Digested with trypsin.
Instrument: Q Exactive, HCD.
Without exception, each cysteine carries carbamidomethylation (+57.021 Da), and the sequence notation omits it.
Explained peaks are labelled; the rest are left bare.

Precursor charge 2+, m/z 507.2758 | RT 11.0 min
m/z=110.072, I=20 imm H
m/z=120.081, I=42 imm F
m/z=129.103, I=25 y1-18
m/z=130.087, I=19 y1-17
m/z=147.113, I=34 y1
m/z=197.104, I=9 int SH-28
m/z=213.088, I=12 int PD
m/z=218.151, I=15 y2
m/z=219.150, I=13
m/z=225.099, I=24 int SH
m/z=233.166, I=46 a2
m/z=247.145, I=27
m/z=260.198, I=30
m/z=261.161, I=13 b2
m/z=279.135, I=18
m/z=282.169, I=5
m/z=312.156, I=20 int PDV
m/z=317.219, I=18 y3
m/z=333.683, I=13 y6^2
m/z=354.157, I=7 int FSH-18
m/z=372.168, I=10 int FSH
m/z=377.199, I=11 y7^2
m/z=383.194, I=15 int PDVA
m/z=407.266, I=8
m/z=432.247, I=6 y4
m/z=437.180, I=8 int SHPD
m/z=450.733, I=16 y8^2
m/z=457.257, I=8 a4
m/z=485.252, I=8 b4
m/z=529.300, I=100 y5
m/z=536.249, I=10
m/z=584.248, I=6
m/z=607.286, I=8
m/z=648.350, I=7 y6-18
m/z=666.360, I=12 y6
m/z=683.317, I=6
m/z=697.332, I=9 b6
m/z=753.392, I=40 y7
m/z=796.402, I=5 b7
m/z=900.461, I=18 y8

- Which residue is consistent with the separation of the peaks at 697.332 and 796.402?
  A difference of 99.070 is observed; it matches valine (V), residue mass 99.068.

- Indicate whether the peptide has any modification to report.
  No modification to report.

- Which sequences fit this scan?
  IFSHPDVAK, probability 99%